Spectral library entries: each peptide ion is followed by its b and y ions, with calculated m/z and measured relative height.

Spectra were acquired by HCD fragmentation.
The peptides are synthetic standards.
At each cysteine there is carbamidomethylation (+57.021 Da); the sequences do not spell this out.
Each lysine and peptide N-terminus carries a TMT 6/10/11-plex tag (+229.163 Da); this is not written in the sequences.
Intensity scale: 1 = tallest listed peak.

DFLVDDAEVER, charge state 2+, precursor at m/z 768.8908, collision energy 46
m/z 175.119 (0.84) y1,
m/z 304.162 (0.11) y2,
m/z 345.197 (1.00) b1,
m/z 403.230 (0.20) y3,
m/z 492.266 (0.61) b2,
m/z 532.273 (0.03) y4,
m/z 603.310 (0.39) y5,
m/z 605.350 (0.57) b3,
m/z 704.418 (0.12) b4,
m/z 718.337 (0.17) y6,
m/z 819.445 (0.15) b5,
m/z 833.364 (0.02) y7,
m/z 932.432 (0.02) y8,
m/z 934.472 (0.32) b6,
m/z 1005.509 (0.04) b7,
m/z 1134.552 (0.02) b8,
m/z 1192.584 (0.03) y10

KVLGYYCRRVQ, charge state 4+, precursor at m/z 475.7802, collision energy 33
m/z 147.076 (0.20) y1,
m/z 246.145 (0.05) y2,
m/z 279.677 (0.05) y4(2+),
m/z 294.218 (0.20) b1(2+),
m/z 343.752 (0.16) b2(2+),
m/z 359.693 (0.02) y5(2+),
m/z 400.294 (0.17) b3(2+),
m/z 402.246 (0.11) y3,
m/z 428.805 (0.94) b4(2+),
m/z 500.292 (0.10) b8(3+),
m/z 510.336 (1.00) b5(2+),
m/z 551.267 (0.06) y8(2+),
m/z 552.325 (0.15) b9(3+),
m/z 585.348 (0.06) b10(3+),
m/z 591.868 (0.23) b6(2+),
m/z 607.809 (0.10) y9(2+),
m/z 657.343 (0.14) y10(2+)

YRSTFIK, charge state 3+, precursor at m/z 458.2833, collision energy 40
m/z 245.184 (0.01) y2(2+),
m/z 275.171 (0.16) b2(2+),
m/z 318.687 (0.03) b3(2+),
m/z 369.211 (0.05) b4(2+),
m/z 376.276 (1.00) y1,
m/z 393.234 (0.16) b1,
m/z 442.745 (0.07) b5(2+),
m/z 489.360 (0.53) y2,
m/z 490.808 (0.02) y6(2+),
m/z 499.287 (0.04) b6(2+),
m/z 549.335 (0.02) b2,
m/z 636.428 (0.17) y3,
m/z 737.476 (0.06) y4,
m/z 824.508 (0.09) y5,
m/z 884.483 (0.07) b5,
m/z 997.567 (0.04) b6